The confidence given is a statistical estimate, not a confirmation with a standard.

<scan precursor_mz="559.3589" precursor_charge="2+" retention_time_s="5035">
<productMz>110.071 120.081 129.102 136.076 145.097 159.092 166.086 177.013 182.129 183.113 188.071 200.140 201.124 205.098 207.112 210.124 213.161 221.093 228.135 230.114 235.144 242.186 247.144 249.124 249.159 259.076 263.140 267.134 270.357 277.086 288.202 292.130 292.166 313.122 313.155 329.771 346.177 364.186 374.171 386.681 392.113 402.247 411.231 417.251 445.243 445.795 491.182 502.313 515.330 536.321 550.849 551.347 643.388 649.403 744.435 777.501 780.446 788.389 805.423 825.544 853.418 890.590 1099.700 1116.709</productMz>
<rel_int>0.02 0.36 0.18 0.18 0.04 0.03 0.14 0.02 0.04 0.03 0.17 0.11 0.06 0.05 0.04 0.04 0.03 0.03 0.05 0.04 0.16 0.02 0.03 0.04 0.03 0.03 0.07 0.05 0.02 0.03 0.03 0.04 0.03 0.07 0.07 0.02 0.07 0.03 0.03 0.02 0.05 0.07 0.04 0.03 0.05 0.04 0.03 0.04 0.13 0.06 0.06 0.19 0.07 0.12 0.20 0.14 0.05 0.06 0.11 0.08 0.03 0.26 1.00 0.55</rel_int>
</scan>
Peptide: QVLKLLRTF [99%]
Modified residues: none | Precursor mass error: +1.2 ppm | Intensity explained: 24% | Backbone bonds with an ion: 6 of 8 | Precursor neutral mass: 1116.703 Da | Order not fixed by the main ion series: Q1-V2, L6-R7
Annotated peaks: {"120.081": "Imm-F", "166.086": "y1", "200.140": "a2", "210.124": "b2-H2O", "228.135": "b2", "249.124": "y2-H2O", "267.134": "y2", "445.795": "y7++", "536.321": "y4", "550.849": "p-NH3++", "649.403": "y5", "777.501": "y6", "890.590": "y7"}

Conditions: In terms of species, the sample is from Homo sapiens. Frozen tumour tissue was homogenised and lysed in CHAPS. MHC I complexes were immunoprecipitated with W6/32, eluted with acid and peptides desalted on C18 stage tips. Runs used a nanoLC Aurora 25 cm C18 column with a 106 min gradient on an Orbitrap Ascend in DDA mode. The workflow contained no protease digestion step. The measurements were made on Orbitrap Ascend.